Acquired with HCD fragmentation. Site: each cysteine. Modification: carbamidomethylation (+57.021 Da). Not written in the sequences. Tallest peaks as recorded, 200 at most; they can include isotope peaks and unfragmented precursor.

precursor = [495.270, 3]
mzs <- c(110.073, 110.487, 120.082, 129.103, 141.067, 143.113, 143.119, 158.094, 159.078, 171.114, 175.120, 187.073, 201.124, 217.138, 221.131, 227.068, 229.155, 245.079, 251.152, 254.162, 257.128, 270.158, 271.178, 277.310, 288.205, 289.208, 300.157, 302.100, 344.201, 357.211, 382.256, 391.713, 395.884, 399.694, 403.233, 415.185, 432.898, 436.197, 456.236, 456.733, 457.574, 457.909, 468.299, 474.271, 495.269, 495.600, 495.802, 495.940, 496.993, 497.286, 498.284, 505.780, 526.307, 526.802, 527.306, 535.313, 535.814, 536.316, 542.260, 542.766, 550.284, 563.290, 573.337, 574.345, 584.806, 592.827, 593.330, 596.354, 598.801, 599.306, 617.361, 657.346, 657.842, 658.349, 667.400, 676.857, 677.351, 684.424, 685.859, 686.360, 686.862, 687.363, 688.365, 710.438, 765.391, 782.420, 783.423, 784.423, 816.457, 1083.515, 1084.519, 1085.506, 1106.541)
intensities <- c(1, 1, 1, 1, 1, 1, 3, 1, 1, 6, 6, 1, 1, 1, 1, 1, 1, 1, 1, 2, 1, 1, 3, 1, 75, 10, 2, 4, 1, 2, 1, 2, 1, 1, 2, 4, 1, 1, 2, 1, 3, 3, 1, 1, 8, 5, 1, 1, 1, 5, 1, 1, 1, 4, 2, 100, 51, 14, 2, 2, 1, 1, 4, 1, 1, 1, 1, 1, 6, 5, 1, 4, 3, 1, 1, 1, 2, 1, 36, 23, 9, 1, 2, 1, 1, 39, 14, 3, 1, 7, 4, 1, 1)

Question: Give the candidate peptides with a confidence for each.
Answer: LGEDPRKDVADIR
Assignment confidence: 99%

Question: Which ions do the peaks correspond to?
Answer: {"143.119": "a2+", "158.094": "y1-NH3+", "159.078": "int(GE-CO)", "171.114": "b2+", "175.120": "y1+", "187.073": "int(GE)", "227.068": "int(ED-H2O)", "245.079": "int(ED)", "254.162": "int(PR)", "271.178": "y2-NH3+", "288.205": "y2+", "289.208": "y2+ M+1", "300.157": "b3+", "302.100": "int(GED)", "382.256": "int(PRK)", "403.233": "y3+", "415.185": "b4+", "456.236": "b8++", "457.574": "y12+++", "457.909": "y12+++ M+1", "474.271": "y4+", "495.269": "parent+++", "495.600": "parent+++ M+1", "497.286": "int(DPRK)", "526.307": "y9-H2O++", "526.802": "y9-NH3++", "527.306": "y9-NH3++ M+1", "535.313": "y9++", "535.814": "y9++ M+1", "536.316": "y9++ M+2", "573.337": "y5+", "574.345": "y5+ M+1", "592.827": "y10++", "593.330": "y10++ M+1", "596.354": "int(PRKDV)", "598.801": "b11++", "599.306": "b11++ M+1", "657.346": "y11++", "657.842": "y11++ M+1", "658.349": "y11++ M+2", "676.857": "y12-H2O++", "677.351": "y12-NH3++", "685.859": "y12++", "686.360": "y12++ M+1", "686.862": "y12++ M+2", "687.363": "y12++ M+3", "688.365": "y6+", "816.457": "y7+"}